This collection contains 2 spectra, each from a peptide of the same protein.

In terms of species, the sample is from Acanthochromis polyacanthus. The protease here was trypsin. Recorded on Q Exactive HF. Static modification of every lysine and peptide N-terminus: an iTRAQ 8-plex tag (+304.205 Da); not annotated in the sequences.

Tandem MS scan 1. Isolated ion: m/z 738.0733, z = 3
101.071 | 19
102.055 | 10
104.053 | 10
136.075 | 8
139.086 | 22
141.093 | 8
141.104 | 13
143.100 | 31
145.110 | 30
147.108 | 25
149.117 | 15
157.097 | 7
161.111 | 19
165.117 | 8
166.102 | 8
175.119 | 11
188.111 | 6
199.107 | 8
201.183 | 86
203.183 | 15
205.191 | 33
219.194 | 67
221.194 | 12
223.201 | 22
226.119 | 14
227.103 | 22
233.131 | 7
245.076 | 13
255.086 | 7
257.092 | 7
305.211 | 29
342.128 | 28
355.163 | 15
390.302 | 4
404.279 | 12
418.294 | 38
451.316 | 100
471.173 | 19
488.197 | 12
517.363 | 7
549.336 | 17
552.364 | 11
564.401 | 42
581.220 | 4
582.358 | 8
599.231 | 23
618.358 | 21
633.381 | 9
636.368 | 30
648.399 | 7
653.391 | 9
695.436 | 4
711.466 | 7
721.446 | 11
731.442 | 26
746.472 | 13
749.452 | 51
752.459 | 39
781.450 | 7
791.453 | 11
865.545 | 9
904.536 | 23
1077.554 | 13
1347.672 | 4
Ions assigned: 451.316 = y1 +K, 564.401 = y2 +L, 695.436 = y3 +M, 752.459 = y4 +G, 865.545 = y5 +I, 418.294 = b1 +I, 549.336 = b2 +M, 636.368 = b3 +S, 749.452 = b4 +I, 1347.672 = b9, 618.358 = b3-18, 731.442 = b4-18, 390.302 = a1, 342.128 = internal PED, 471.173 = internal PEDE, 599.231 = internal PEDEQ, 101.071 = immonium Q, 102.055 = immonium E, 104.053 = immonium M, 305.211 = cleaved tag
Best candidate: IMSIPEDEQIGMLK
Reliability: 99%

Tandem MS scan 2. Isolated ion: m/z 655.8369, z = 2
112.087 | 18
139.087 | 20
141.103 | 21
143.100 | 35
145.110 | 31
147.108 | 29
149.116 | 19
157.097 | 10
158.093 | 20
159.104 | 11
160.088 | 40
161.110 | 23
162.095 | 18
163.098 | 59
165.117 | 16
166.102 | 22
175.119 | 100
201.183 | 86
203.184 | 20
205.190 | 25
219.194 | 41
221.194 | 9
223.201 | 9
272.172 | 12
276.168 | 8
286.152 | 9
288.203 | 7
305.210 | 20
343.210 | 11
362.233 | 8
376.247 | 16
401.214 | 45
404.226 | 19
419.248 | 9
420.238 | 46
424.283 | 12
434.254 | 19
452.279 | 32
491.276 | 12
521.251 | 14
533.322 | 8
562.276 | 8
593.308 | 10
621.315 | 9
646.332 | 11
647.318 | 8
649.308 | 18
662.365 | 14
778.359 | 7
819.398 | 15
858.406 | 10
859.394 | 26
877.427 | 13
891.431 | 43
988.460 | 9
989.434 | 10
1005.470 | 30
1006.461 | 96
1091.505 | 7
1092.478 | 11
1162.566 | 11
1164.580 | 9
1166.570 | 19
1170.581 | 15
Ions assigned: 175.119 = y1 +R, 649.308 = y5, 891.431 = y7 +LE, 420.238 = b1 +D, 533.322 = b2 +L, 662.365 = b3 +E, 158.093 = y1-17, 286.152 = y2-17, 647.318 = precursor-17^2, 112.087 = immonium R-17, 305.210 = cleaved tag
Best candidate: DLEMTNQR
Reliability: 98%

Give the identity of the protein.
Myosin-9 (A0A3Q1ETH2).